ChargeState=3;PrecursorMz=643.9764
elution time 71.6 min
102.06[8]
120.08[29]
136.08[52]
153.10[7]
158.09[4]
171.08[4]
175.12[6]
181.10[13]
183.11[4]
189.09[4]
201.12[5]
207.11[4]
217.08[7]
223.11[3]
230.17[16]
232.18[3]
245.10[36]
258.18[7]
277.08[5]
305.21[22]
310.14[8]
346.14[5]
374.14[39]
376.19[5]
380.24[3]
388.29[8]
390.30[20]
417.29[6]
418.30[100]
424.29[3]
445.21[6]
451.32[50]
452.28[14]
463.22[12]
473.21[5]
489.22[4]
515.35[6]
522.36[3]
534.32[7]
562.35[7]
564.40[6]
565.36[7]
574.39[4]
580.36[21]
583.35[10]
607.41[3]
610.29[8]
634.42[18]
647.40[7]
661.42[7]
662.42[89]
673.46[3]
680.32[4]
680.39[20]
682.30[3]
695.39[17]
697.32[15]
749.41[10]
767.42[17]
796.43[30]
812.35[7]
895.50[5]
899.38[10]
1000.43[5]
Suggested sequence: (tmtpro)-FLDSYTSDSFSSGGR (high)
Formula: C78[13C]7H125N19[15N]2O30; Calculated monoisotopic mass: 1928.9077 Da; Precursor mass error: -0.2 ppm; Explained intensity: 29%; Backbone bonds with an ion: 12 of 14; Residues whose order the peaks leave open: S12-G14
Fragment matches: 120.08 immonium F, 136.08 immonium Y, 158.09 y1-NH3+, 175.12 y1+, 305.21 whole tag, 376.19 y4+, 424.29 a1+, 445.21 y5-H2O+, 452.28 b1+, 463.22 y5+, 565.36 b2+, 610.29 y6+, 680.39 b3+, 697.32 y7+, 749.41 b4-H2O+, 767.42 b4+, 812.35 y8+, 899.38 y9+, 1000.43 y10+
Another precursor seems to contribute: (tmtpro)-IPFPM(ox)EVTDEK(tmtpro), 3+, precursor 644.02. Ions: 451.32 y1+, 515.35 b2+, 580.36 y2+, 662.42 b3+, 695.39 y3+, 796.43 y4+, 895.50 y5+

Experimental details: Organism(s): Arabidopsis thaliana. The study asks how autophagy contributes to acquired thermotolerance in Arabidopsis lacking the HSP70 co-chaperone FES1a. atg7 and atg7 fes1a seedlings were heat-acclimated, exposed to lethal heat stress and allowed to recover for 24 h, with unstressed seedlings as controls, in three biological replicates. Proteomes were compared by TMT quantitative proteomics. Proteins were proteolysed with trypsin. Recorded with HCD fragmentation (instrument: Q Exactive HF).